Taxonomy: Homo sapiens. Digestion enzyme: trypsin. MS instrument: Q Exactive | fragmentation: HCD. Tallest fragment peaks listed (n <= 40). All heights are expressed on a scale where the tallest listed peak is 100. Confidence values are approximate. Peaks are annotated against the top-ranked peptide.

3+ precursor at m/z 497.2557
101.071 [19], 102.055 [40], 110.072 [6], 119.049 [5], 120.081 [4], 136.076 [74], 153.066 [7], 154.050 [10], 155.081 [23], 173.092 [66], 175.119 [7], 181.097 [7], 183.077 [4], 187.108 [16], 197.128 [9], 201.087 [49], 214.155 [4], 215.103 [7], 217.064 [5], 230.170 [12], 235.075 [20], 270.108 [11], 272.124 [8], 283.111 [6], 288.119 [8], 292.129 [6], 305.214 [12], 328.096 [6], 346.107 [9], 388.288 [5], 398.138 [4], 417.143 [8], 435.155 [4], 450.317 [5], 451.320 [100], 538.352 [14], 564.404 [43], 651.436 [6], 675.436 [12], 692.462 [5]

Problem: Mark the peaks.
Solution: y1+ at 451.320, y2+ at 564.404, y3+ at 692.462, b2+ at 201.087, b3+ at 272.124, y3-NH3+ at 675.436, b2-H2O+ at 183.077, a2+ at 173.092, int(SM(ox)-H2O) at 217.064, int(SM(ox)) at 235.075, int(AES-H2O) at 270.108, int(AES) at 288.119, int(YQ) at 292.129, int(SM(ox)Y) at 398.138, int(AESM(ox)) at 435.155, immonium Q at 101.071, immonium E at 102.055, immonium Y at 136.076, tag ion at 305.214

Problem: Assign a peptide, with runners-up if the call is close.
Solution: AEAESM(ox)YQIK(tmtpro) (almost certain)

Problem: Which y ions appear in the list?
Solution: y1, y2 and y3.

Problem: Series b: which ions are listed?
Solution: b2 and b3.

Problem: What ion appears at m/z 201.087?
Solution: m/z 201.087 is assigned as b2+, that is, the first 2 residues (AE), charge 1+.

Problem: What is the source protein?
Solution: Keratin, type II cytoskeletal 8 (KRT8, P05787), residues 276 to 285.